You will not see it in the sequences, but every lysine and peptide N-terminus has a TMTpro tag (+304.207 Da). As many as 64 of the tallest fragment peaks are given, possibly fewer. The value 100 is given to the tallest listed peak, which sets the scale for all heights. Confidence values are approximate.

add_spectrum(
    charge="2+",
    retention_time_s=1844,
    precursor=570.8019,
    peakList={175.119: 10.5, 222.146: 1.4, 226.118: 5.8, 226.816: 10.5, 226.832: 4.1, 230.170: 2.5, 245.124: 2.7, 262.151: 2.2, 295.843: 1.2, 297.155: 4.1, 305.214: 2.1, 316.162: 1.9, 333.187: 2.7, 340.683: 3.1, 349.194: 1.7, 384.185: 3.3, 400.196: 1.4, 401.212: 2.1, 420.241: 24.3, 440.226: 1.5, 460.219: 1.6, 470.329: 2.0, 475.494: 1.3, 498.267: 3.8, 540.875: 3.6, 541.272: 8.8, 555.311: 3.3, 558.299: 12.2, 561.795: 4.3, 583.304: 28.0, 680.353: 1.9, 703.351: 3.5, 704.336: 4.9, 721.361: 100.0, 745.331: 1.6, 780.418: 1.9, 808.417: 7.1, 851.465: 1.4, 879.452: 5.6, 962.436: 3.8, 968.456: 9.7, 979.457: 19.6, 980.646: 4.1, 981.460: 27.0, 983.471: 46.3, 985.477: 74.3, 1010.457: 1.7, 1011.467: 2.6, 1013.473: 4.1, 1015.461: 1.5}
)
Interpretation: DYPQASR (confidence 0.99)
Matched intensity: 50% | Residues whose order the peaks leave open: none
Peaks accounted for: [(721.361, "y6"), (583.304, "b2"), (420.241, "b1"), (558.299, "y5"), (175.119, "y1"), (541.272, "y5-NH3"), (808.417, "b4"), (226.118, "internal PQ"), (879.452, "b5"), (704.336, "y6-NH3"), (561.795, "prec-H2O++"), (297.155, "internal PQA"), (703.351, "y6-H2O"), (384.185, "internal PQAS"), (555.311, "a2"), (333.187, "y3"), (245.124, "y2-NH3"), (262.151, "y2"), (305.214, "cleaved tag"), (780.418, "a4"), (680.353, "b3"), (316.162, "y3-NH3"), (460.219, "internal YPQA")]

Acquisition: The digesting enzyme was trypsin. Measured on Orbitrap Fusion Lumos.